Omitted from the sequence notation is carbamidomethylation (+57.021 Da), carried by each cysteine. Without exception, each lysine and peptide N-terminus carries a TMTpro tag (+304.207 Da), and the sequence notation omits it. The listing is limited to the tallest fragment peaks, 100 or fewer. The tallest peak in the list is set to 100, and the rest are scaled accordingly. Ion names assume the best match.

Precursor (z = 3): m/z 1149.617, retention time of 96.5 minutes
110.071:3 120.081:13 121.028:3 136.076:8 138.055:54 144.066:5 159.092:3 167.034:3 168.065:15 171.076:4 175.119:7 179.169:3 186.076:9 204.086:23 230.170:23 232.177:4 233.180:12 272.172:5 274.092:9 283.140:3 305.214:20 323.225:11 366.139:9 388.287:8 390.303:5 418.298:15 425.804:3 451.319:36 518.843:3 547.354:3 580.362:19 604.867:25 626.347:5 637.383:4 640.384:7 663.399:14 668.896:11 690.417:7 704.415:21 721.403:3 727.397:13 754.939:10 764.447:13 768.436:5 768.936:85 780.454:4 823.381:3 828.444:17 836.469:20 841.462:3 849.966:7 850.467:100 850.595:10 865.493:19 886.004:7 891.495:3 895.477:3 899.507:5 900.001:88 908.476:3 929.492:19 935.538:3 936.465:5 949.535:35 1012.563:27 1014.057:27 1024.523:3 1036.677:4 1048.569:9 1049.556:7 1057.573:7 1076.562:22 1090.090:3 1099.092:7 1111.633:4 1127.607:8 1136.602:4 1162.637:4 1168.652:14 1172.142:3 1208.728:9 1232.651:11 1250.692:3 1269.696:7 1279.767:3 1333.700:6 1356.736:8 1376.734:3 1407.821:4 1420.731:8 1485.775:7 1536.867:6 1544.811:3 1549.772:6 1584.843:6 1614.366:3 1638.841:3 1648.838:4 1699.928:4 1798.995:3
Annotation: 120.081 Imm-F, 136.076 Imm-Y, 159.092 Imm-W, 305.214 cleaved tag, 390.303 a1+, 418.298 b1+, 425.804 b2++, 451.319 y1+, 518.843 b3++, 547.354 b4++, 580.362 y2+, 604.867 b5++, 640.384 b6++, 663.399 y3-CH4SO+, 668.896 b7++, 704.415 b8++, 727.397 y3+, 764.447 y4-CH4SO+, 768.936 b9++, 828.444 y4+, 841.462 b10-H2O++, 850.467 b10++, 850.595 b2+, 865.493 y5-CH4SO+, 891.495 b11-NH3++, 900.001 b11++, 929.492 y5+, 949.535 b12++, 1012.563 y6-CH4SO+, 1014.057 b13++, 1036.677 b3+, 1048.569 b14-H2O++, 1057.573 b14++, 1076.562 y6+, 1099.092 b15-H2O++, 1111.633 y7-CH4SO+, 1127.607 b16-H2O++, 1136.602 b16++, 1168.652 y8-CH4SO+, 1208.728 b5+, 1232.651 y8+, 1269.696 y9-CH4SO+, 1279.767 b6+, 1333.700 y9+, 1356.736 y10-CH4SO+, 1407.821 b8+, 1420.731 y10+, 1485.775 y11-CH4SO+, 1536.867 b9+, 1549.772 y11+, 1584.843 y12-CH4SO+, 1648.838 y12+, 1699.928 b10+, 1798.995 b11+
Best match: IKWGDAGAEYVVESTGVFTTM[Oxidation]EK
Certainty: 99%
Elemental formula: C137[13C]21H247N29[15N]6O47S
Calculated mass: 3445.8261 Da
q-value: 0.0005
Measured neutral mass: 3445.829 Da

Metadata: The sample is from Homo sapiens. The protease here was trypsin. Precursors were fragmented using HCD; instrument: Orbitrap Exploris 480.